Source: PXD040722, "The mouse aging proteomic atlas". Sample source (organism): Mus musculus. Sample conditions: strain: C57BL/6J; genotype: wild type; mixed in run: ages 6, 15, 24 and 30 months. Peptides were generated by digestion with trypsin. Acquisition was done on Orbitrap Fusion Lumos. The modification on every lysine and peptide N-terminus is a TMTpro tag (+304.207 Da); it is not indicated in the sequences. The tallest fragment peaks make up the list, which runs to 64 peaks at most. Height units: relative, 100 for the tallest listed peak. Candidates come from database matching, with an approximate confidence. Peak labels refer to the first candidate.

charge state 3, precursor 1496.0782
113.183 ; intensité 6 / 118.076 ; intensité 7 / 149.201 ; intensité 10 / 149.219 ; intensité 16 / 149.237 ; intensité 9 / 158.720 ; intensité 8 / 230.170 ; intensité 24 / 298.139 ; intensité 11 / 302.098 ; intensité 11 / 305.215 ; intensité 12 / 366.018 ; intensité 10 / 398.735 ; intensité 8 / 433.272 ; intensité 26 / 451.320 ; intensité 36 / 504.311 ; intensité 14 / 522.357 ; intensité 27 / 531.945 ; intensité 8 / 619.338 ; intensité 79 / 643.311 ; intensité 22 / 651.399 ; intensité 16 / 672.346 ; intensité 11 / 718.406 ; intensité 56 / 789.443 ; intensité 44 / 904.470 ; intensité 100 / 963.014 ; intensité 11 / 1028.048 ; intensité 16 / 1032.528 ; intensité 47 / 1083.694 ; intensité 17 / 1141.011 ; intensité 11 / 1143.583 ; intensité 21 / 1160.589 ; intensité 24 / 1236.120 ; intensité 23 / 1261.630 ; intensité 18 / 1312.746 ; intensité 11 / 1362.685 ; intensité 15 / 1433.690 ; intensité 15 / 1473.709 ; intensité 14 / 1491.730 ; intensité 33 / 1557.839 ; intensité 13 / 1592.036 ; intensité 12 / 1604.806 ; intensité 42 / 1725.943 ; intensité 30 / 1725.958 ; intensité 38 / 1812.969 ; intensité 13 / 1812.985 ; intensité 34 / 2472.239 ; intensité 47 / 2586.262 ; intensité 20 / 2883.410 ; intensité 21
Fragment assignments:
451.320,y1+
522.357,y2+
651.399,y3+
1083.694,y4+
1725.958,y10+
1812.985,y11+
1028.048,y13++
1236.120,y17++
433.272,b1+
504.311,b2+
619.338,b3+
718.406,b4+
789.443,b5+
904.470,b6+
1032.528,b7+
1160.589,b8+
1261.630,b9+
1362.685,b10+
1491.730,b11+
1604.806,b12+
1473.709,b11-H2O+
298.139,internal PAE
305.215,cleaved tag
Top candidate: QADVADQQTTELPAENGETENQSPASEEEKEAK, probability 0.99
Modified residues: only the fixed ones; Chemical formula: C168[13C]21H304N44[15N]6O74; Monoisotopic mass: 4485.2089 Da; Precursor error: +0.9 ppm; Explained intensity: 66%; Backbone bonds with an ion: 20 of 32; Protein match: Non-histone chromosomal protein HMG-14 (Hmgn1, P18608); Species: Mus musculus; Observed mass: 4485.213 Da; Order not shown by the fragments: P13-N16, G17-E20, N21-Q22, P24-E29